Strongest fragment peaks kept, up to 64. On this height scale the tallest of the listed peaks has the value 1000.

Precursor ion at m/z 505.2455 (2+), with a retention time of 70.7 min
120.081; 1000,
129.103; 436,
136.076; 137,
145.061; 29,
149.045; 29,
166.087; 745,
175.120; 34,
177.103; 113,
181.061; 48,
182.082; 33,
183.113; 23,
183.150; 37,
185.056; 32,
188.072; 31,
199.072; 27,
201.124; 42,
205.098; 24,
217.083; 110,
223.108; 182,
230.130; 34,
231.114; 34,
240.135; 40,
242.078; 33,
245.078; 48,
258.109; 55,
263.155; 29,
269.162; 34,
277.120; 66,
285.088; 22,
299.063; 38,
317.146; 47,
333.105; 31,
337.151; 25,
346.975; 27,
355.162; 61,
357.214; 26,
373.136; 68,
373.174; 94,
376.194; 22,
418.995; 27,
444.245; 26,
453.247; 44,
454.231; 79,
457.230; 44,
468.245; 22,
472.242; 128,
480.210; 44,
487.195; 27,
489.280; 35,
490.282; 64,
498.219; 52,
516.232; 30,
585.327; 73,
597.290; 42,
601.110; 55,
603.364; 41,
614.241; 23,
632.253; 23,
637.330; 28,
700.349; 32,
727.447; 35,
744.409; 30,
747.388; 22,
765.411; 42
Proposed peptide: DEKVLDSGF 99%
Modifications: none; Molecular formula: C44H68N10O17
Fragment annotation:
- immonium F, 120.08
- y1, 166.09
- y2, 223.11
- b4, 472.24
- a2, 217.08
- b3, 373.17
- b4-H2O, 454.23
- b5, 585.33
- b3-H2O, 355.16
- b2, 245.08
- y7, 765.41
- b6, 700.35
- int(SG), 145.06
- a4, 444.25
- int(EKV), 357.21
- y2-H2O, 205.10

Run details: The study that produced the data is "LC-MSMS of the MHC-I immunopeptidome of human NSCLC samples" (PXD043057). Sample source (organism): Homo sapiens. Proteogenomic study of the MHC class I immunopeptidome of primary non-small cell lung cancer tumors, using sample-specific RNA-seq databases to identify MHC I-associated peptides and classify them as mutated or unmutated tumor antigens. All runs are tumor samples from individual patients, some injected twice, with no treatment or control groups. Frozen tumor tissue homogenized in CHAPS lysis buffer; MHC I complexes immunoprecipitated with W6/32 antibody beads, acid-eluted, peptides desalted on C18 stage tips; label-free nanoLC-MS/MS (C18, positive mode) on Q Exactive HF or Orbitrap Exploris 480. Sample details: material: lung tumor tissue; clinical group: non-small cell lung carcinoma; extract: MHC class I immunoprecipitation (W6/32), eluted peptides. There was no protease digestion in this experiment.